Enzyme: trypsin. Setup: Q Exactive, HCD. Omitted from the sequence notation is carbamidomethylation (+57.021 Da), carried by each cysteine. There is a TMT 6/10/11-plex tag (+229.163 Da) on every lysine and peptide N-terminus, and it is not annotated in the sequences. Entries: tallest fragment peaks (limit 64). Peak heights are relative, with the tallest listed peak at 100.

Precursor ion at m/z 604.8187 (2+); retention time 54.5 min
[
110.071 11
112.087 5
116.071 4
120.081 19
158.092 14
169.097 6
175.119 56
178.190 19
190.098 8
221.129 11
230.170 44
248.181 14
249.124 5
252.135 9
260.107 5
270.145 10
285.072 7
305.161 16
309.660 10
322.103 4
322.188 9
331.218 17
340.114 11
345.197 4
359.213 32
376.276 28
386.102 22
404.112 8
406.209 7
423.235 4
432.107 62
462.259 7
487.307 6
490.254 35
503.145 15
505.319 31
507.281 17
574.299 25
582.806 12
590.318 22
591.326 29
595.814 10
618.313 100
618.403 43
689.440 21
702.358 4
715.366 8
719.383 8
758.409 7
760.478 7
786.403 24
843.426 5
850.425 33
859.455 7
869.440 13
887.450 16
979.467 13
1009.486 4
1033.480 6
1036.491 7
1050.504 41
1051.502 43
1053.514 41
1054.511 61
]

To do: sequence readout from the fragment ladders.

The precursor ion at m/z 604.8187 carries charge 2+, so its neutral mass is 1207.623 Da.

Series: y; read from: C-terminus; start: water plus a proton (19.018):
y1 175.119: +156.101 = R
y2 322.188: +147.069 = F
y3 423.235: +101.047 = T
y5 591.326: +168.091 = a gap that may be A + P (this step gives no order)
y6 719.383: +128.057 = Q
y7 850.425: +131.042 = M
Step from the last y ion to MH+: 358.21 = E with the terminal +229.16

Series: b; read from: N-terminus; start: a proton (1.007):
b1 359.213: +358.206 = E with the terminal +229.16
b2 490.254: +131.041 = M
b3 618.313: +128.059 = Q
b4 715.366: +97.053 = P
b5 786.403: +71.037 = A
b6 887.450: +101.047 = T
The whole peptide (MH+ - H2O) lies 303.17 above the last b ion, matching a gap that may be F + R (this step gives no order)

EMQPATFR matches; calculated mass 1207.622 Da.

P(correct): 0.99
Explained peaks: imm. R-NH3 = 112.087, imm. F = 120.081, y1-NH3 = 158.092, int PA = 169.097, y1 = 175.119, int TF-CO = 221.129, tag ion = 230.170, int TF = 249.124, int PAT-H2O = 252.135, int MQ = 260.107, int PAT = 270.145, y2-NH3 = 305.161, y2 = 322.188, a1 = 331.218, b1 = 359.213, y3-NH3 = 406.209, y3 = 423.235, a2 = 462.259, b2 = 490.254, y5-NH3 = 574.299, a3 = 590.318, y5 = 591.326, precursor-H2O++ = 595.814, b3 = 618.313, y6-NH3 = 702.358, b4 = 715.366, y6 = 719.383, a5 = 758.409, b5 = 786.403, y7 = 850.425, a6 = 859.455, b6-H2O = 869.440, b6 = 887.450